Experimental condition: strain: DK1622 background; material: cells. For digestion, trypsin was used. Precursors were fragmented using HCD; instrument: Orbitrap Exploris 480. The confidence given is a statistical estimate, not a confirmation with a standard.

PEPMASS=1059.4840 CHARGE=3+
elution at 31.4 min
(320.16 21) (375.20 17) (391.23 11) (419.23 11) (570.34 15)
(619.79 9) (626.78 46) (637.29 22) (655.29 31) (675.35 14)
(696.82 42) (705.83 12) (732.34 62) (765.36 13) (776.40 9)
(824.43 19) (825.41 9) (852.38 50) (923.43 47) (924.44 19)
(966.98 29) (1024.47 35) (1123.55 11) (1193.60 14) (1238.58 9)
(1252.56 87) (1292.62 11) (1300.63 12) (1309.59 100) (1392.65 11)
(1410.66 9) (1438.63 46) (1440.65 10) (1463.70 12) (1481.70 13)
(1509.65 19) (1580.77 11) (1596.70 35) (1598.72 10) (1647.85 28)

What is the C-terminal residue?
R, that is, arginine.

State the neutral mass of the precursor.
Neutral mass = 3 × (m/z − 1.00728) = 3175.430 Da.

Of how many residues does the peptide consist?
Peptide length = 31 residues.

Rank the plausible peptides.
VYGVAGQTFAEDATAVSAEGPMTASQFDAER - 0.99

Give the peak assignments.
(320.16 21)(b3) (375.20 17)(y3) (391.23 11)(a4) (419.23 11)(b4) (570.34 15)(unknown)
(619.79 9)(unknown) (626.78 46)(y11(2+)) (637.29 22)(y5) (655.29 31)(y12(2+)) (675.35 14)(b7)
(696.82 42)(unknown) (705.83 12)(unknown) (732.34 62)(unknown) (765.36 13)(y6) (776.40 9)(b8)
(824.43 19)(unknown) (825.41 9)(unknown) (852.38 50)(y7) (923.43 47)(y8) (924.44 19)(unknown)
(966.98 29)(unknown) (1024.47 35)(y9) (1123.55 11)(b11) (1193.60 14)(unknown) (1238.58 9)(b12)
(1252.56 87)(y11) (1292.62 11)(unknown) (1300.63 12)(unknown) (1309.59 100)(b13) (1392.65 11)(b14-18)
(1410.66 9)(b14) (1438.63 46)(y13) (1440.65 10)(unknown) (1463.70 12)(b15-18) (1481.70 13)(b15)
(1509.65 19)(y14) (1580.77 11)(b16) (1596.70 35)(y15) (1598.72 10)(unknown) (1647.85 28)(unknown)